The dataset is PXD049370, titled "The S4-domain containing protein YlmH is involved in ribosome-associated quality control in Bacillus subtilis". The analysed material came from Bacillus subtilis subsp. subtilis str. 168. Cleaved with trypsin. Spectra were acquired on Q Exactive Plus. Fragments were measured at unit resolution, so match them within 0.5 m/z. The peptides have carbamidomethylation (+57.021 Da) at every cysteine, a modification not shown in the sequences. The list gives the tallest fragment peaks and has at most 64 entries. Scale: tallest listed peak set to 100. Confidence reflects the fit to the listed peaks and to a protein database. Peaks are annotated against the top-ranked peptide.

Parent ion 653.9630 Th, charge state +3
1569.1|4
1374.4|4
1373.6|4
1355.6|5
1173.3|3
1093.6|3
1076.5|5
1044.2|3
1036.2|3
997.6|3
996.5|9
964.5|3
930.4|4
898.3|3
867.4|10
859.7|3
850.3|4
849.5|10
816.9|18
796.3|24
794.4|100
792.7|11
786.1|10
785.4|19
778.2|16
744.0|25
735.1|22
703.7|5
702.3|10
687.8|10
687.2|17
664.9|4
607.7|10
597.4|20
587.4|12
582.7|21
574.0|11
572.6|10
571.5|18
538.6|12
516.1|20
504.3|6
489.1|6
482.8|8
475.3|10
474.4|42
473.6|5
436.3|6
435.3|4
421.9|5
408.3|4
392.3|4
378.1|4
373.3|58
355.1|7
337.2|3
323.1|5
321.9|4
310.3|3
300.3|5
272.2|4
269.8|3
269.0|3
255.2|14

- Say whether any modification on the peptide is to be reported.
  Yes. The peptide carries the following: oxidation on M11.

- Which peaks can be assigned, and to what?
  373.3 = y3 | 474.4 = y4 | 587.4 = y5 | 702.3 = y6 | 849.5 = y7 | 964.5 = y8 | 482.8 = y8^2+ | 582.7 = y10^2+ | 816.9 = y14^2+ | 796.3 = b7 | 996.5 = b9 | 1373.6 = b12 | 687.2 = b12^2+ | 744.0 = b13^2+ | 794.4 = b14^2+ | 1076.5 = y9-NH3 | 574.0 = y10-H2O^2+ | 310.3 = b3-H2O | 1355.6 = b12-H2O | 735.1 = b13-H2O^2+ | 785.4 = b14-H2O^2+ | 300.3 = a3 | 867.4 = b8 or y15^2+ | 475.3 = y4 13C | 850.3 = y7 13C | 997.6 = b9 13C | 1374.4 = b12 13C

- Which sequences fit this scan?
  EPTPEEIAEDM(+15.99)DLTPEK
Estimated confidence: 99%